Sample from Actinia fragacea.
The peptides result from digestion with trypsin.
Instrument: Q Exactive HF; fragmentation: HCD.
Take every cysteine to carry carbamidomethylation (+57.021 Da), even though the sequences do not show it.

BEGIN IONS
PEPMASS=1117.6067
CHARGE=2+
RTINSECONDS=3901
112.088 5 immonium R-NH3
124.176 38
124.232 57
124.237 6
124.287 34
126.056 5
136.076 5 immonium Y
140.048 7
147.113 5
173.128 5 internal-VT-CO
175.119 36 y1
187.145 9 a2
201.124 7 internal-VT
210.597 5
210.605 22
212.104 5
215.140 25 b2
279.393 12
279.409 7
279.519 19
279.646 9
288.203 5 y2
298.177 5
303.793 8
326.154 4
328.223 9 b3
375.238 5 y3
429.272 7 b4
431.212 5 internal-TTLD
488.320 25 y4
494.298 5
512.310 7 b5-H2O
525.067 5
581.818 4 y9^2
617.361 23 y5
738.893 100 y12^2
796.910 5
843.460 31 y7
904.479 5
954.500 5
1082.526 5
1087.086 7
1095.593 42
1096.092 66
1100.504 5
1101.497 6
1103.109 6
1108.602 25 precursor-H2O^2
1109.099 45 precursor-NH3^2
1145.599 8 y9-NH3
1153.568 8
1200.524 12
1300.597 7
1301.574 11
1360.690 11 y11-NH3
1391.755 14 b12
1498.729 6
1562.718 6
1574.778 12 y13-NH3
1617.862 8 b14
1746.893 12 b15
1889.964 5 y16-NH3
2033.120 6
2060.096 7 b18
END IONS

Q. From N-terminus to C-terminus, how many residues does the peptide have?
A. A total of 19 residues.

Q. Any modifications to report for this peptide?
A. None.

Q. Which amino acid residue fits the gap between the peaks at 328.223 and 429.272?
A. The step is 101.049; threonine (T) has residue mass 101.048 and matches it.

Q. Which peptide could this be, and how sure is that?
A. TLITTLDVTNYRPEEISLR, very strong, 99%

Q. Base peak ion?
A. Ion: y12^2. m/z: 738.893. Corresponds to the last 12 residues (VTNYRPEEISLR), charge 2+.

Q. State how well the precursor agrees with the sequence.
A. Calculation gives m/z 1117.6050, hence an error of +1.5 ppm.

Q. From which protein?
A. Heat shock protein homolog (LOC116303828, A0A6P8ISI5, Actinia tenebrosa), residues 6 to 24.